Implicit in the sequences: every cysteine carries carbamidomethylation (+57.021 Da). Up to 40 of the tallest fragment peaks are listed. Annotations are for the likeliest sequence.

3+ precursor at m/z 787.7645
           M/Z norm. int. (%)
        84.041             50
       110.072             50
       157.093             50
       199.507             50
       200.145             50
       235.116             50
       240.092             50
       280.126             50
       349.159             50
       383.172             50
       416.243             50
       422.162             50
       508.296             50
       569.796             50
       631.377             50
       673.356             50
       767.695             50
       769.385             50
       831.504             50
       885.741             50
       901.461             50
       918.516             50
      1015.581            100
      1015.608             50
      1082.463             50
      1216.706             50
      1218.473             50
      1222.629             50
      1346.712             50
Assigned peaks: y6 at 631.377 | y8 at 831.504 | y8(2+) at 416.243 | y9 at 918.516 | y10 at 1015.581 | y10(2+) at 508.296 | b8-NH3 at 901.461 | Imm-H at 110.072
Candidate: NITQPHNLNLNSPSSLTALAQK (prob. 60%)
Observed mass: 2360.272 Da

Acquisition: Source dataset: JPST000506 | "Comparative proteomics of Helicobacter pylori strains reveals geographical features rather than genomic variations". Sample conditions: organism: Helicobacter pylori. The protease here was trypsin.